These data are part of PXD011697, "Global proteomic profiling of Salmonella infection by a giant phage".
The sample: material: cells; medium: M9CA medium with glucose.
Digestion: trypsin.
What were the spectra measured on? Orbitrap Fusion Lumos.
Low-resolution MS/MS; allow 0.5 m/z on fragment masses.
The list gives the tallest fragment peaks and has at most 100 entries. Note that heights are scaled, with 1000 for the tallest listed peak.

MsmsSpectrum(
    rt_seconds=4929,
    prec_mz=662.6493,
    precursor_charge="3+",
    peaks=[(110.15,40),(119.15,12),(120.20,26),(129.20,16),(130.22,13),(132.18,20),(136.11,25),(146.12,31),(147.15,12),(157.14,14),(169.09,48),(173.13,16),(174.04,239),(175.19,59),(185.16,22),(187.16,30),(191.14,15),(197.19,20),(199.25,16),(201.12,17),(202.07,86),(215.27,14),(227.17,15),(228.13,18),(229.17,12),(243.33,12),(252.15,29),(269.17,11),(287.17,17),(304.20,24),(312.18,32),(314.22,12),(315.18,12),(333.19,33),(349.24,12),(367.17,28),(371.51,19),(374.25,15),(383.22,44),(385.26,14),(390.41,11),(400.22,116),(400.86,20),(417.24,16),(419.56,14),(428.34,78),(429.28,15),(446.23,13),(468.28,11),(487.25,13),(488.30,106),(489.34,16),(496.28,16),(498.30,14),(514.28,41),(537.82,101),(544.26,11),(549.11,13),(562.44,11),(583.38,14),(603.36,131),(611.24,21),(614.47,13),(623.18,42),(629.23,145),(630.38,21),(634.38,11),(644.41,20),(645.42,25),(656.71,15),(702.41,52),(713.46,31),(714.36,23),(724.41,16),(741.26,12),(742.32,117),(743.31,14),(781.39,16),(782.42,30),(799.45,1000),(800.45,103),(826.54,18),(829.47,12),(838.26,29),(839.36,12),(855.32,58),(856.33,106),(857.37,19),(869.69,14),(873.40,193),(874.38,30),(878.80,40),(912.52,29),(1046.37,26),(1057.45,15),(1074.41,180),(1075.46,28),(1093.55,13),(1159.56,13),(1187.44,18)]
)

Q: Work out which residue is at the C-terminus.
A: Arginine (R).

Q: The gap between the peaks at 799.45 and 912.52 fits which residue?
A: Peak-to-peak difference 113.07; matches leucine or isoleucine (L/I), residue mass 113.08.

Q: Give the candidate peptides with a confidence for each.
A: HNDFDLNW[+31.9898]IPVDAIER
Assignment confidence: 90%

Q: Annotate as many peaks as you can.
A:
| m/z | ion |
|---|---|
| 304.20 | y2 |
| 488.30 | y4 |
| 603.36 | y5 |
| 702.41 | y6 |
| 799.45 | y7 |
| 912.52 | y8 |
| 252.15 | b2 |
| 367.17 | b3 |
| 514.28 | b4 |
| 629.23 | b5 |
| 742.32 | b6 |
| 856.33 | b7 |
| 1074.41 | b8 |
| 537.82 | b8²⁺ |
| 782.42 | y7-NH3 |
| 611.24 | b5-H2O |
| 838.26 | b7-H2O |
| 400.22 | y3-NH3 or y7²⁺ |
| 120.20 | F immonium |
| 489.34 | y4 iso1 |
| 630.38 | b5 iso1 |
| 743.31 | b6 iso1 |
| 800.45 | y7 iso1 |
| 839.36 | b7-H2O iso1 |
| 857.37 | b7 iso1 |
| 1075.46 | b8 iso1 |